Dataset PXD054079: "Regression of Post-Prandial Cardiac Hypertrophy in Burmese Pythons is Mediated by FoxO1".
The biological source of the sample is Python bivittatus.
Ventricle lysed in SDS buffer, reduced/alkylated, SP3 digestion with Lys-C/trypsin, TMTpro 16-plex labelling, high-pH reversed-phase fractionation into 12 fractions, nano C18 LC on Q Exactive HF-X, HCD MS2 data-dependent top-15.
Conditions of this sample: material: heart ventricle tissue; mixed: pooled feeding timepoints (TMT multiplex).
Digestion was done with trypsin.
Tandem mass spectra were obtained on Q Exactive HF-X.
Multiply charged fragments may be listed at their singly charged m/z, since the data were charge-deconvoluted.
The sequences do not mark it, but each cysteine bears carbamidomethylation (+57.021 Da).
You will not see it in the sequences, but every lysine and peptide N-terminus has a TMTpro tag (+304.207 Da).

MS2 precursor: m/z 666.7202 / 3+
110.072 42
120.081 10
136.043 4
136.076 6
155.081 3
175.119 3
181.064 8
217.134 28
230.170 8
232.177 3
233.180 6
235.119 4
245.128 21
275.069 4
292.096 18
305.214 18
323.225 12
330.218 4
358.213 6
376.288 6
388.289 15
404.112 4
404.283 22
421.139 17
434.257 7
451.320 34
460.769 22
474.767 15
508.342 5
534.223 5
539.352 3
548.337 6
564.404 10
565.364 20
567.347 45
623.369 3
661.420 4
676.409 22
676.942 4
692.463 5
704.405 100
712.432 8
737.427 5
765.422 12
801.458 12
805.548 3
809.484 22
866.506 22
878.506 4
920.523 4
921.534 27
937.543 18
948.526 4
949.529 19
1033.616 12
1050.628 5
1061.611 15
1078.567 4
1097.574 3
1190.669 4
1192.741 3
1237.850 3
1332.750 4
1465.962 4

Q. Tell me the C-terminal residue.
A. Lysine (K)

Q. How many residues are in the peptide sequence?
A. Number of residues: 12.

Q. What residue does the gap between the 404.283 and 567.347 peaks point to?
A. Gap 163.064: tyrosine (Y), residue mass 163.063.

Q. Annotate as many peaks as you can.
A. y1 at 451.320; y2 at 565.364; y3 at 712.432; y4 at 809.484; y5 at 866.506; y6 at 937.543; y7 at 1050.628; b1 at 404.283; b2 at 567.347; b3 at 704.405; b4 at 801.458; b5 at 948.526; b5^2 at 474.767; b6 at 1061.611; y2-NH3 at 548.337; y6-NH3 at 920.523; b11-H2O^2 at 765.422; a1 at 376.288; a2 at 539.352; a3 at 676.409; a6 at 1033.616; internal-GP at 155.081; internal-PF-CO at 217.134; internal-HP at 235.119; internal-PF at 245.128; internal-PFI at 358.213; imm H at 110.072; imm F at 120.081; imm Y at 136.076; intact tag at 305.214

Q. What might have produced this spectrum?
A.
- VYHPFIAGPFNK [99%]